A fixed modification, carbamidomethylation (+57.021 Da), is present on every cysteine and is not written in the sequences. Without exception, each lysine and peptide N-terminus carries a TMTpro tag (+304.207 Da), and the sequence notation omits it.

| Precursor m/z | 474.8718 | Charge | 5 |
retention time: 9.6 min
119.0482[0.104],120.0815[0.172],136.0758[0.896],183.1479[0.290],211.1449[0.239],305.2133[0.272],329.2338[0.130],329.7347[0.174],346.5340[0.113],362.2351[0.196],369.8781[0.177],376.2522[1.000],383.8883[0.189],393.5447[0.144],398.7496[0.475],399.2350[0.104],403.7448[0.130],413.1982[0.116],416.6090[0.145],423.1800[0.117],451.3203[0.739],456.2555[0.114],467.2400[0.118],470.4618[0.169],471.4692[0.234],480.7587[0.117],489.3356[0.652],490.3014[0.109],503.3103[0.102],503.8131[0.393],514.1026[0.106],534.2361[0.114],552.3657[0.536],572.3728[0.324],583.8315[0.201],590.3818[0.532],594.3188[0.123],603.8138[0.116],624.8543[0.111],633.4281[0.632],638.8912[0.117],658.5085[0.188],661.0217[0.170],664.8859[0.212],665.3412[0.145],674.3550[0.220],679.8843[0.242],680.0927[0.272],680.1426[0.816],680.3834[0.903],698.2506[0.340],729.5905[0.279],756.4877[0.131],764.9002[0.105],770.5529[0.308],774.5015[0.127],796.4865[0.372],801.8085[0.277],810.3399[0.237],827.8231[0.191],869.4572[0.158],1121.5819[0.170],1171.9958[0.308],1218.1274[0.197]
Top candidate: not identified

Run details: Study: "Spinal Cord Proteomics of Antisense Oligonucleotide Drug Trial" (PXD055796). The sample material stems from Homo sapiens. Conditions of this sample: run type: fraction series; material: spinal cord tissue; extract: high-pH reversed-phase peptide fraction; fraction: 24. For digestion, trypsin was used. Run on Orbitrap Astral, fragmented with HCD.